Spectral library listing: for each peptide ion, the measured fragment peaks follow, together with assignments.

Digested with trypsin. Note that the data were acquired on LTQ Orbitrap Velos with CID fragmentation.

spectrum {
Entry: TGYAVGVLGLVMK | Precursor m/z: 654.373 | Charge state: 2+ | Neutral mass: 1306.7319
       质荷比       相对强度         归属
   816.500        100         y8
   547.328         72         y5
   492.245         67         b5
   761.418         49         b8
   915.569         27         y9
   630.324         20     b7-H2O
   377.222         20         y3
   986.607         19        y10
   393.177         19         b4
   490.305         18         y4
   464.250         16         a5
   931.525         16        b10
  1030.592         15        b11
   818.523         12
   322.140         12         b3
   759.483         12         y7
   575.338         11      y11++
  1161.637         11        b12
   278.153         10         y2
   550.338         10
   474.235          9     b5-H2O
   549.274          9
   743.408          8     b8-H2O
   531.256          6     b6-H2O
   818.395          5
   800.432          5     b9-H2O
   555.848          5
   533.268          5
   375.166          4     b4-H2O
   645.366          4    p-H2O++
   620.339          4
   447.224          4
   304.161          3
   776.434          3
   646.350          3
   545.343          3
   632.704          3
   277.118          2
   733.417          2
   365.182          2         a4
   846.471          2
   872.521          2
   632.382          2
   707.885          2
   432.221          2
  1005.547          2
   643.331          2
   877.486          2
   857.919          2
   613.892          2
  1149.672          2        y11
   894.970          1
   782.421          1
   913.517          1    b10-H2O
   782.749          1
   759.899          1
   637.334          1
   601.802          1
   959.473          1
   815.964          1
   874.472          1
   463.238          1
   847.459          1
   632.000          1
}
Reliability: secure, 99%

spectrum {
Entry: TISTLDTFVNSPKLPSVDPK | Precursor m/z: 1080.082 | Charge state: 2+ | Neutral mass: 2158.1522
       质荷比       相对强度         归属
  1915.999        100        b18
  1517.818         21        b14
   642.343         19         y6
   980.580         10         y9
  1181.653          9        y11
   764.922          9      y14++
  1061.541          6
  1060.539          6
  1898.970          5    b18-NH3
   973.016          5      y18++
   959.015          5
   755.430          5         y7
  1062.562          5
  1280.731          5        y12
   850.508          4
   958.499          4      b18++
  1528.853          4        y14
  1064.609          4
   910.998          4
  1897.971          4    b18-H2O
   737.416          4     y7-H2O
  1179.584          4        b11
  1529.824          3
  1058.571          3
   879.456          3         b8
   824.446          3
  1058.220          3
  1067.629          3        y10
  1800.950          3        b17
  1037.568          3
   938.495          3
   399.189          3  int. PSVD
  1340.640          3
  1427.779          3        y13
  1063.610          2
   801.493          2
  1500.799          2    b14-NH3
  1022.518          2
   948.471          2
   947.467          2
  1530.846          2
  1057.523          2
  1382.192          2
  1285.690          2
  1400.700          2
   949.500          2  b18-H2O++
   992.189          2
   971.004          2
   953.013          2
   951.457          2
  1065.498          2
   940.534          2
  1017.577          2
   861.434          2     b8-H2O
  1701.893          2        b16
   842.116          2
  1049.573          2
  1356.562          2
  1520.851          2
   829.402          2
   950.486          2
  1041.525          2
   844.420          2
   991.507          2
}
Reliability: secure, 99%

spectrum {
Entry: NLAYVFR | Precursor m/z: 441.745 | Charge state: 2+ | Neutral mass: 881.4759
       质荷比       相对强度         归属
   655.355        100         y5
   200.139         52         a2
   228.134         48         b2
   584.318         42         y4
   299.171         28         b3
   421.255         14         y3
   705.447         14
   617.405         12
   462.234          9         b4
   173.092          7
   233.165          6
   389.714          6
   616.401          6
   183.113          5
   322.187          5         y2
   764.473          5
   432.740          5    p-H2O++
   778.420          4
   460.287          4
   261.159          3
   561.303          3         b5
   704.443          3
   155.117          3
   543.348          3
   692.432          3
   341.218          3
   433.235          3    p-NH3++
   211.107          2     b2-NH3
   529.320          2
   347.204          2
   384.723          2       y6++
   138.092          2
   175.119          2         y1
   603.359          2
   376.184          2
   424.222          2
   382.740          2
   430.278          2
   430.482          2
   502.379          1
   282.144          1     b3-NH3
   487.288          1
   697.366          1
   235.144          1
   401.753          1
   599.798          1
   520.317          1
   430.728          1
   544.281          1     b5-NH3
   283.669          1
   511.291          1
   271.177          1         a3
   416.751          1
   430.786          1
   501.372          1
}
Reliability: secure, 99%